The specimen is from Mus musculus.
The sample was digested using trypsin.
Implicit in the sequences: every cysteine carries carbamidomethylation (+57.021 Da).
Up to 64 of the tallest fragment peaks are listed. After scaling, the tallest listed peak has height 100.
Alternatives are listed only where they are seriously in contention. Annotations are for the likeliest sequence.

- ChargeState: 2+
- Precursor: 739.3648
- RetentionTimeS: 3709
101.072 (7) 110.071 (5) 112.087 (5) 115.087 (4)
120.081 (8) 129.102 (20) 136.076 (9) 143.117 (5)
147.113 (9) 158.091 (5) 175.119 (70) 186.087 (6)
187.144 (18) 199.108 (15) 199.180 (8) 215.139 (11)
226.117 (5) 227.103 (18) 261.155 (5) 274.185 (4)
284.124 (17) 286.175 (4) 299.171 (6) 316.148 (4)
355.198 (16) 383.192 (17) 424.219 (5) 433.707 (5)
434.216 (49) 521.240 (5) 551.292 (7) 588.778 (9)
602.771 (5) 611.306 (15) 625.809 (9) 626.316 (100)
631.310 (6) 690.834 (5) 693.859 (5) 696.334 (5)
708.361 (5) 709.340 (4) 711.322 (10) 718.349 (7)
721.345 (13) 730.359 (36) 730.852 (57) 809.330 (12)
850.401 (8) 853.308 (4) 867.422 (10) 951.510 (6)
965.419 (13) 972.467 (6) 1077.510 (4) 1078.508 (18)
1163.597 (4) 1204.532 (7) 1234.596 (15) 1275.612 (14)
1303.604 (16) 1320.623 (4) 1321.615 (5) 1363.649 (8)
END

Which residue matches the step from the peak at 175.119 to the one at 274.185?
The gap amounts to 99.066; the matching residue is valine (V) at residue mass 99.068.

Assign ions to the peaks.
y1 175.119
y2 274.185
y4 551.292
y5 711.322
y6 867.422
y6++ 434.216
y10++ 626.316
y11++ 690.834
b2 227.103
b3 284.124
b4 383.192
b6 611.306
b9++ 521.240
b10 1204.532
b10++ 602.771
b11 1303.604
y1-NH3 158.091
y6-NH3 850.401
y7-NH3 965.419
y8-H2O 1077.510
y8-NH3 1078.508
y10-NH3 1234.596
y11-NH3 1363.649
a2 199.108
a4 355.198
a11 1275.612
precursor-H2O++ 730.359
precursor-NH3++ 730.852
imm(R-NH3) 112.087
imm(Y) 136.076

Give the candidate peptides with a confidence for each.
PEGVIDRCNYVR, 99%

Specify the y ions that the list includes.
y1, y2, y4, y5, y6, y10 and y11.